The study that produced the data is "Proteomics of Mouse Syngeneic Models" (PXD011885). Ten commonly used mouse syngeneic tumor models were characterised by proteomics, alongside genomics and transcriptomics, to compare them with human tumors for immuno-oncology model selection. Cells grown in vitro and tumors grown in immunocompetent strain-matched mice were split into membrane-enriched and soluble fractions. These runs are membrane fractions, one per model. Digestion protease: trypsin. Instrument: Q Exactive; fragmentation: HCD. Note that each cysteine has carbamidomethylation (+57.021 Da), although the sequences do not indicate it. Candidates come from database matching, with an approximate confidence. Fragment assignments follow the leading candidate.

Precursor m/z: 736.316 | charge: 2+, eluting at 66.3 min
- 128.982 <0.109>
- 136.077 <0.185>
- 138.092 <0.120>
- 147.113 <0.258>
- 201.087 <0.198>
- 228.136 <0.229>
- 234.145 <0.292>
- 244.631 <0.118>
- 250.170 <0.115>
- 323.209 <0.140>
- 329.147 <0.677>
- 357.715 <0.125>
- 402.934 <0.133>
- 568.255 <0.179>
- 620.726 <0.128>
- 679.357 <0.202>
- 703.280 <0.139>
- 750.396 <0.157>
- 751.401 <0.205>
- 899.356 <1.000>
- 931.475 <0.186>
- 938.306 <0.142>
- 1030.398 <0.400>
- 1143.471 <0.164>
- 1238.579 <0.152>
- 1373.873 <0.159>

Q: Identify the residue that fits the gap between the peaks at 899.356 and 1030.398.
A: Delta = 131.042; match: methionine (M) (residue mass 131.040).

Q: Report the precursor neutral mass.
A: 1470.617 Da, from (m/z − 1.00728) × 2.

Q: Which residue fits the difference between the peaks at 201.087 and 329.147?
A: That is a gap of 128.060, so it matches glutamine (Q) (residue mass 128.059).

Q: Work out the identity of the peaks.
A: 147.113: y1, 201.087: b2, 329.147: b3, 568.255: y4, 899.356: y7, 1030.398: y8

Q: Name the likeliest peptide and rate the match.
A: AEQLMSDENCFK
Probability correct: 99%